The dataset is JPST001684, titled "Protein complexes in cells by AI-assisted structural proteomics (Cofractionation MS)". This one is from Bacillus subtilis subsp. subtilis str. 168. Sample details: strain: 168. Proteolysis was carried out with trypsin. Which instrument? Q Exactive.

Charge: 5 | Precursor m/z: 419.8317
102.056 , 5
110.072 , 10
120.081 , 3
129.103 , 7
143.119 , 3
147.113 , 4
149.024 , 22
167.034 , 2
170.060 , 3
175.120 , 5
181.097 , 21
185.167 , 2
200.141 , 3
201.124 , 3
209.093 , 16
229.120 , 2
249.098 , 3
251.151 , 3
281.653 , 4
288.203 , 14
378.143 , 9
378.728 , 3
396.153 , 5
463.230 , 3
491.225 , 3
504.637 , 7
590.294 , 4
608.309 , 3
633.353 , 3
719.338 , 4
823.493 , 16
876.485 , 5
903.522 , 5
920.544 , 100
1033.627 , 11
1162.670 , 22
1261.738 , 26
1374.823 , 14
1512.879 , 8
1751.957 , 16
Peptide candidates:
#1 EPVEEHIVELPHRIELR	0.99
Precursor error: -0.0 ppm
Share of listed intensity explained: 73%
Backbone bonds with an ion: 9 of 16
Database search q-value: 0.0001
Taxon: Bacillus subtilis
Annotation: y1 = 175.120; y2 = 288.203; y6 = 823.493; y7 = 920.544; y8 = 1033.627; y9 = 1162.670; y10 = 1261.738; y11 = 1374.823; y12^3 = 504.637; y7-NH3 = 903.522; y14-H2O = 1751.957; y14-H2O^2 = 876.485; b2-H2O = 209.093; a1 = 102.056; internal VE-CO = 201.124; internal VE = 229.120; internal HI = 251.151; internal EEH-H2O = 378.143; internal EEH = 396.153; immonium H = 110.072